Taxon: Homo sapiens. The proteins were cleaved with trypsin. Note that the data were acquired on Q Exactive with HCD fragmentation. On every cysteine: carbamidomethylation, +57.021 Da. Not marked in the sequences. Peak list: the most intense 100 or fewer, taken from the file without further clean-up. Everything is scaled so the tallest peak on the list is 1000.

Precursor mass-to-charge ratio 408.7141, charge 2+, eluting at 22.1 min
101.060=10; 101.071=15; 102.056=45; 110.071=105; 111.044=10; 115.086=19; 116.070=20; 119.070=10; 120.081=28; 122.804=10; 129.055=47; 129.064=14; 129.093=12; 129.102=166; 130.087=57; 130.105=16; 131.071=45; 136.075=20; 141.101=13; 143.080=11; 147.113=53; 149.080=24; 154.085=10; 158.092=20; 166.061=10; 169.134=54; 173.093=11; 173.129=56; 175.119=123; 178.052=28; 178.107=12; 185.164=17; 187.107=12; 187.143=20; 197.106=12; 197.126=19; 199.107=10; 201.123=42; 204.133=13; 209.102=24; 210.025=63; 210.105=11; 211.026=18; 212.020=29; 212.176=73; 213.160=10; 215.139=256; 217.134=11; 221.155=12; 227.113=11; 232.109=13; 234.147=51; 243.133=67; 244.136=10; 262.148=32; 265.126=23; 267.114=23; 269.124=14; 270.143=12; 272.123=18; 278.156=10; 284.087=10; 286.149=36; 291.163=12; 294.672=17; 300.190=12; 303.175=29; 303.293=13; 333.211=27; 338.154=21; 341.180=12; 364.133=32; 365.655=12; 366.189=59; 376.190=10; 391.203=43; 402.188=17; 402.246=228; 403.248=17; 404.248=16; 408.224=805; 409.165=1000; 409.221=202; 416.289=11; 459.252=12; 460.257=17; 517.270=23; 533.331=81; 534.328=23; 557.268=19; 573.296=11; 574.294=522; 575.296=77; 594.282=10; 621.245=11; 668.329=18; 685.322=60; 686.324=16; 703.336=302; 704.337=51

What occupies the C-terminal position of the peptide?
Arginine, R.

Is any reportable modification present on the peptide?
No modifications to list.

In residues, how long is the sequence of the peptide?
It has 7 residues.

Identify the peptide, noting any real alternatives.
LEGDVQR [high, 99%]

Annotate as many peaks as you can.
y(1) 175.119, y(2) 303.175, y(3) 402.246, y(4) 517.270, y(5) 574.294, y(6) 703.336, b(2) 243.133, y(1)-NH3 158.092, y(2)-NH3 286.149, y(5)-NH3 557.268, y(6)-H2O 685.322, a(2) 215.139, int. GDV 272.123, imm. Q 101.071, imm. E 102.056, b(2)+i 244.136, y(3)+i 403.248, y(5)+i 575.296, y(6)-H2O+i 686.324, y(6)+i 704.337

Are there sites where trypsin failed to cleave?
There are none.

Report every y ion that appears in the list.
y1, y2, y3, y4, y5 and y6.